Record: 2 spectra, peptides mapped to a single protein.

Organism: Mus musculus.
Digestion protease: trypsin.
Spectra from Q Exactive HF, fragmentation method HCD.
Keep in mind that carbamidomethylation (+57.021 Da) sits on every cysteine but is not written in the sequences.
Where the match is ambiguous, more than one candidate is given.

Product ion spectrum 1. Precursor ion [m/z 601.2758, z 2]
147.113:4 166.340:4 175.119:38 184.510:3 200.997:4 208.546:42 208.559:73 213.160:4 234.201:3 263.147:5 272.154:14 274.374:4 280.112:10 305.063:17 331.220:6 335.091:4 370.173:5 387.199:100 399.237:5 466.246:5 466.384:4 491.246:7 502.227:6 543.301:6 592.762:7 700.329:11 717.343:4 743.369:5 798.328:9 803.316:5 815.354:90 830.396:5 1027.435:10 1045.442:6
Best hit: RLEGEDDPDR [0.99]
Marked peaks: 387.199 y3, 815.354 b7, 175.119 y1, 700.329 b6, 1027.435 b9, 798.328 b7-NH3, 592.762 precursor-NH3 2+, 502.227 y4, 1045.442 y9, 370.173 y3-NH3, 399.237 b3, 803.316 y7

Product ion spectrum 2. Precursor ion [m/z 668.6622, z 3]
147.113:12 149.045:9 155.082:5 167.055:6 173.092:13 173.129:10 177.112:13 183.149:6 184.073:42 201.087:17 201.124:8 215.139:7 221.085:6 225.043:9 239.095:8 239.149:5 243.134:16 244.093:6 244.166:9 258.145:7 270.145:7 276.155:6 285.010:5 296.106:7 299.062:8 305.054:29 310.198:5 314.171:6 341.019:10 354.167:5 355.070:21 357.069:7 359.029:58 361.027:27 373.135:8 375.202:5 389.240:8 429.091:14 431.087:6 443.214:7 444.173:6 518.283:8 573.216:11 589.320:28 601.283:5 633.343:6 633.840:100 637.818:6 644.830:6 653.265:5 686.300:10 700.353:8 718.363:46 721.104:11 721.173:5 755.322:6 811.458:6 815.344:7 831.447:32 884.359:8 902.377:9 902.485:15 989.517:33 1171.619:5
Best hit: AEDQELESLSAIEAELEK [0.99]
Marked peaks: 718.363 y6, 989.517 y9, 831.447 y7, 589.320 y5, 201.087 b2, 902.485 y8, 173.092 a2, 147.113 y1, 573.216 b5, 686.300 b6, 902.377 b8, 518.283 y4, 373.135 int. EDQ, 884.359 b8-H2O, 389.240 y3, 700.353 y6-H2O, 443.214 int. IEAE, 258.145 y2-H2O, 815.344 b7, 444.173 b4, 314.171 int. AIE, 276.155 y2, 1171.619 y11-H2O

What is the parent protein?
Chromogranin-A (Chga, P26339).

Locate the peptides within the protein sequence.
RLEGEDDPDR (373-382), AEDQELESLSAIEAELEK (435-452).

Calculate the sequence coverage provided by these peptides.
28 of the 463 residues, or 6%.